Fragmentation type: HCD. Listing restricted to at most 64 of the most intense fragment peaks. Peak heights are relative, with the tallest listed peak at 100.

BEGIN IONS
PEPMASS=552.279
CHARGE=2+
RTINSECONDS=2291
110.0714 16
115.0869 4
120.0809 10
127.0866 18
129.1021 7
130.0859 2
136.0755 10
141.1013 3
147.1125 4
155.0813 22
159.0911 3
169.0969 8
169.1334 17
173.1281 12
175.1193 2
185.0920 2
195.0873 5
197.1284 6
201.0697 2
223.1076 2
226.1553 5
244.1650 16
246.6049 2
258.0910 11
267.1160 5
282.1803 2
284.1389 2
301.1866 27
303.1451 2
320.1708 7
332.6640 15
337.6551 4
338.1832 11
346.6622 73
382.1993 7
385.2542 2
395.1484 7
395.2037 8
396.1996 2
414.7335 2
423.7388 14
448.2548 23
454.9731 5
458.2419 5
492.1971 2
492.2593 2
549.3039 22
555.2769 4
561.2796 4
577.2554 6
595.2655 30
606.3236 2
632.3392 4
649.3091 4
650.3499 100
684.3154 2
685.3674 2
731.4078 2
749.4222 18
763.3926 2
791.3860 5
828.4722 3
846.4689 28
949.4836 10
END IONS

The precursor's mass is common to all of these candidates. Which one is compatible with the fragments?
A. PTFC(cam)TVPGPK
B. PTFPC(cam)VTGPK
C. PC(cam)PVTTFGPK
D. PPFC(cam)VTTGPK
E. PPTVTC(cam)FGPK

C
Matching the b and y ions to the spectrum gives 3 for A, 3 for B, 10 for C, 3 for D and 4 for E.

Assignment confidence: 0.99
Peaks accounted for: y1 +K 147.1125, y2 +P 244.1650, y3 +G 301.1866, y4 +F 448.2548, y5 +T 549.3039, y6 +T 650.3499, y7 +V 749.4222, y8 +P 846.4689, y8^2 423.7388, b2 +PC(cam) 258.0910, y1-H2O 129.1021, y1-NH3 130.0859, y2-H2O 226.1553, y6-H2O 632.3392, y7-H2O 731.4078, y8-H2O^2 414.7335, internal GP-CO 127.0866, internal GP 155.0813, internal PV-CO 169.1334, internal PV 197.1284, immonium F 120.0809